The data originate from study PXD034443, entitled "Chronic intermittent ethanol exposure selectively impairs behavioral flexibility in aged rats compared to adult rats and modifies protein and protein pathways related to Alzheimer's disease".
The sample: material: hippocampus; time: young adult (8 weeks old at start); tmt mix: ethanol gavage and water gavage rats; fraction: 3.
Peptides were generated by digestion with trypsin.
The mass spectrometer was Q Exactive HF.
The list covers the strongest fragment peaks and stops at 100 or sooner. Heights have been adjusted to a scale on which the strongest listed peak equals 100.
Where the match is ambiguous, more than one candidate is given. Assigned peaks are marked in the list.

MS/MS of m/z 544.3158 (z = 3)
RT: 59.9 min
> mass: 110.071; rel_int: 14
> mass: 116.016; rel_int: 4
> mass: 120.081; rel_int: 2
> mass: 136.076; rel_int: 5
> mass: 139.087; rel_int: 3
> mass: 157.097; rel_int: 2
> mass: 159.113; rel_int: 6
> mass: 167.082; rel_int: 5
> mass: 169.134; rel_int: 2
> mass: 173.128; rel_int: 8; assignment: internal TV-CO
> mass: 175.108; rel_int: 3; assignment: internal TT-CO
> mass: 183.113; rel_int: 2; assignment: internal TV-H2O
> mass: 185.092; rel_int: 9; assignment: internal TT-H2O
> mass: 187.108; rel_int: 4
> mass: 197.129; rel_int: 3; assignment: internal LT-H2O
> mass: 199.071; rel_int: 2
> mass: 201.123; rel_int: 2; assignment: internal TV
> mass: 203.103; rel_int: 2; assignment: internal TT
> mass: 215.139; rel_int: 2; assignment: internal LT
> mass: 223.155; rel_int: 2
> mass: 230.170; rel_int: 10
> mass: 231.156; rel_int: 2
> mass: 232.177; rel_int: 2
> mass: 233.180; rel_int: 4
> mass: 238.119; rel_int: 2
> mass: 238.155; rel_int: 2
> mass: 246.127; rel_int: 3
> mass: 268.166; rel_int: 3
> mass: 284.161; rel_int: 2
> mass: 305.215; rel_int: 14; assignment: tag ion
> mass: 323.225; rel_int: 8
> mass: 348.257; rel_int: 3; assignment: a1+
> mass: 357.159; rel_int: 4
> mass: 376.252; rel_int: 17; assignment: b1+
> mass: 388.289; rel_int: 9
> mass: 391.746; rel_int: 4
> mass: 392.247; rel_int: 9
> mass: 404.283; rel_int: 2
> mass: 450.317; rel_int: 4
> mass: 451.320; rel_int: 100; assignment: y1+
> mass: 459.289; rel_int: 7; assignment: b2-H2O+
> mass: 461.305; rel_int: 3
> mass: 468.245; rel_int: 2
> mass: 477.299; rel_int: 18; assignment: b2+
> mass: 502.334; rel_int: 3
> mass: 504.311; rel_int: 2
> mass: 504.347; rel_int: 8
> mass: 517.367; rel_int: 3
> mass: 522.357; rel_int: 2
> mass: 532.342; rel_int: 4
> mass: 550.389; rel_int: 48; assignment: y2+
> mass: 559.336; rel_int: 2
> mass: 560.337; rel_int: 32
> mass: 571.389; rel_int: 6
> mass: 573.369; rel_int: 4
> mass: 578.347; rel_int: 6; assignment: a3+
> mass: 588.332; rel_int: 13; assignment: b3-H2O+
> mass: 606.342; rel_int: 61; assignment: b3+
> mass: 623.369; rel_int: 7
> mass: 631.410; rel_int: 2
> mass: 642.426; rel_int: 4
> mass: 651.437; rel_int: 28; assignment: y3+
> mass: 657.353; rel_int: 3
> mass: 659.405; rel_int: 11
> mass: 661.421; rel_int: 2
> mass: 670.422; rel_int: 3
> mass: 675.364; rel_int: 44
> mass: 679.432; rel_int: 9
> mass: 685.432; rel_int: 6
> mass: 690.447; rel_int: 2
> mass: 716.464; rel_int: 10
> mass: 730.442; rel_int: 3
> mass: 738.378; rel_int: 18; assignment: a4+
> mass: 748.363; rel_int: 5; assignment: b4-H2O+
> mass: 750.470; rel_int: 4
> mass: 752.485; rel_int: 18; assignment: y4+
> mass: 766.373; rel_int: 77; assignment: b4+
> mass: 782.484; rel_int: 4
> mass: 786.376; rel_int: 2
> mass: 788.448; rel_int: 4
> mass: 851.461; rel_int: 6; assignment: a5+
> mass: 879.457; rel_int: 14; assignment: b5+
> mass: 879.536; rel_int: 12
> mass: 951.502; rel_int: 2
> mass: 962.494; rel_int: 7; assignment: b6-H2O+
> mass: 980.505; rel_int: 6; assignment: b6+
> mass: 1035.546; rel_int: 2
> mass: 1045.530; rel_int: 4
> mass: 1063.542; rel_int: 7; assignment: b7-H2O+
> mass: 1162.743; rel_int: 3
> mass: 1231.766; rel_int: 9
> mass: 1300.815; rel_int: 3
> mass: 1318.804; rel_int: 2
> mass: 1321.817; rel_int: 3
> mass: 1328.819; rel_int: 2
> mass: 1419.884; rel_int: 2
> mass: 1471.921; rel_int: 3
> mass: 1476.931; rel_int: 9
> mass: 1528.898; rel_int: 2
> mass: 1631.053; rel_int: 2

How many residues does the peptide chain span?
It has 9 residues.

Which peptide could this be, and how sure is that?
[+304.2071]-ATEC[+57.0215]LTTVK[+304.2071]
Confidence: 0.99

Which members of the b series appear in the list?
b1, b2, b3, b4, b5 and b6.

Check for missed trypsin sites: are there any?
There are none.

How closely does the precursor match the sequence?
The calculated m/z is 544.3158, so the error is -0.1 ppm.

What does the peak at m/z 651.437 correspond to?
The annotation at m/z 651.437 is y3+, which stands for the last 3 residues (TVK), charge 1+.